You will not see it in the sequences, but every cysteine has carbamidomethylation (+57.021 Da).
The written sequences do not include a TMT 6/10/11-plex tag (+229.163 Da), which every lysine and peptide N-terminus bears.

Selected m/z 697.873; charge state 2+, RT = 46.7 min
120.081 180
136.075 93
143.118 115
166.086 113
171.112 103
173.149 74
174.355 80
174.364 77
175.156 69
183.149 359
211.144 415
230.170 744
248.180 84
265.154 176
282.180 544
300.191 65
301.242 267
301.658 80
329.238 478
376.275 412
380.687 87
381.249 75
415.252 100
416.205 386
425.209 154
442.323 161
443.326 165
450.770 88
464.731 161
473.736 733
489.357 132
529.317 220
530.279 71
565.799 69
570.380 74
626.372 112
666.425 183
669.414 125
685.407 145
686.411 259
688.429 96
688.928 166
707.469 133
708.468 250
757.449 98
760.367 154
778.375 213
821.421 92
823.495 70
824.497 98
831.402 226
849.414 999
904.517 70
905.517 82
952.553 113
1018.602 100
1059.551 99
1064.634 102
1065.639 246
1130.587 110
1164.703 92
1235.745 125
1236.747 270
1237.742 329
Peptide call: DTTSGSAPLAVF (0.90)
Molecular formula: C59[13C]4H100N13[15N]O21
Calculated mass: 1393.7292 Da
Explained intensity: 25%
Cleavages seen: 5 of 11
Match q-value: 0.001
Neutral mass: 1393.731 Da
Order taken from the database: D1-S6, P8-L9
Peak assignments:
166.086: y1+
265.154: y2+
778.375: b6+
849.414: b7+
1059.551: b9+
1130.587: b10+
760.367: b6-H2O+
831.402: b7-H2O+
821.421: a7+
120.081: Imm-F
230.170: tag ion

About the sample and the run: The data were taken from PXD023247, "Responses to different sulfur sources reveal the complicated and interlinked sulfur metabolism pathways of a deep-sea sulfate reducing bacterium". The sample comes from Oceanidesulfovibrio marinus. Sample details: run type: fraction series; strain: CS1; material: cells. Proteins were digested with trypsin. Instrument: Q Exactive Plus (fragmentation by HCD).